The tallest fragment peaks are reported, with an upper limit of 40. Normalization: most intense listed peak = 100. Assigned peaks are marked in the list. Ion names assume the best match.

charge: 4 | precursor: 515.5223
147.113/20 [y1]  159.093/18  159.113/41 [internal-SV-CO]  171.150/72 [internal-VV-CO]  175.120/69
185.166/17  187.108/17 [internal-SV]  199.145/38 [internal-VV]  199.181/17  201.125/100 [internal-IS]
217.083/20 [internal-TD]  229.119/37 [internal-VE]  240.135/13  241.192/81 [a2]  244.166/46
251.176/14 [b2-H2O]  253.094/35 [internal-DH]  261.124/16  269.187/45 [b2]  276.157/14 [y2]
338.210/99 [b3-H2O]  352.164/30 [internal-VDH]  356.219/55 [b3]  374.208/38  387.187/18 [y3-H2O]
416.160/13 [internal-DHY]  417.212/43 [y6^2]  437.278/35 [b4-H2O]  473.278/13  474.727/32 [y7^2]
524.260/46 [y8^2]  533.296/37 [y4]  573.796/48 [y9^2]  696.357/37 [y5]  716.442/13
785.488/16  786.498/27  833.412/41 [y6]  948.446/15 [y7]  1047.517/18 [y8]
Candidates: {"[+42.0106]-LISVETDIVVDHYKEEK": "85%"}
PTMs: acetylation on the N-terminus | Molecular formula: C92H147N21O32 | Monoisotopic mass: 2058.0521 Da | Precursor mass error: +3.9 ppm | Cleavages seen: 10 of 16 | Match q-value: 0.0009 | Protein match: Heat shock protein 75 kDa, mitochondrial (TRAP1, Q12931) | Position in protein: 547-563 | Taxon: Homo sapiens | Measured neutral mass: 2058.060 Da

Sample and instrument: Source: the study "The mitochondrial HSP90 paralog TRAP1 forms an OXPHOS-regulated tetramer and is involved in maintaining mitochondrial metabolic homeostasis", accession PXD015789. The biological material was derived from Homo sapiens. Conditions of this sample: strain: HEK293T; material: mitochondrial lysate pull-down; treatment: bait: TRAP1 wild type. Protein cleavage by trypsin. Acquisition: HCD on Q Exactive.